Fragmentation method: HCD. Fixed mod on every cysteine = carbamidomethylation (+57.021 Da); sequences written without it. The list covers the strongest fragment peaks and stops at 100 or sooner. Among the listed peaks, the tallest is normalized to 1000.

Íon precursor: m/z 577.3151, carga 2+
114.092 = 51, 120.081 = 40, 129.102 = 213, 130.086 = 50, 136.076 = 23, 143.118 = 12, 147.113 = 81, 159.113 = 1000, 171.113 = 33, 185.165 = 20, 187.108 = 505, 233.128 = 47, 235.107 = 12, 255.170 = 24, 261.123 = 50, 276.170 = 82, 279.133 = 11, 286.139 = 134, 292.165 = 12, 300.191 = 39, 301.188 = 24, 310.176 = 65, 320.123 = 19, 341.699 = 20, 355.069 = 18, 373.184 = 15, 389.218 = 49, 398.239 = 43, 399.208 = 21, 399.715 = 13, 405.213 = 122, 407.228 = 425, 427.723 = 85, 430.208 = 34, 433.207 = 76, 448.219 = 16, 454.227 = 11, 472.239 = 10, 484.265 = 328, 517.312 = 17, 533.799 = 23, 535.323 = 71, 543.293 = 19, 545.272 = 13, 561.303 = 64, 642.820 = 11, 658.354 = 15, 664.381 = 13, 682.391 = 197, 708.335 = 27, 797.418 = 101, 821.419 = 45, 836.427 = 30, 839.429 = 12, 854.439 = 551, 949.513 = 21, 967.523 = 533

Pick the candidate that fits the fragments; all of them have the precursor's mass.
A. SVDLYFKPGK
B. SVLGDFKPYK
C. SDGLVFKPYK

Option B. Matched b and y ion counts: 6 for A, 15 for B and 8 for C.

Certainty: 99%
Assigned peaks:
y1: 147.113
y2: 310.176
y3: 407.228
y4: 535.323
y5: 682.391
y5(2+): 341.699
y6: 797.418
y7: 854.439
y7(2+): 427.723
y8: 967.523
y8(2+): 484.265
y9(2+): 533.799
b2: 187.108
b3: 300.191
b5: 472.239
y1-18: 129.102
y1-17: 130.086
y2-18: 292.165
y3-18: 389.218
y4-18: 517.312
y7-18: 836.427
y8-18: 949.513
b5-18: 454.227
a2: 159.113
internal LG-28: 143.118
internal LG: 171.113
internal PY-28: 233.128
internal PY: 261.123
internal FK: 276.170
internal LGD: 286.139
internal GDF: 320.123
internal LGDF: 433.207
internal GDFK: 448.219
Imm-F: 120.081
Imm-Y: 136.076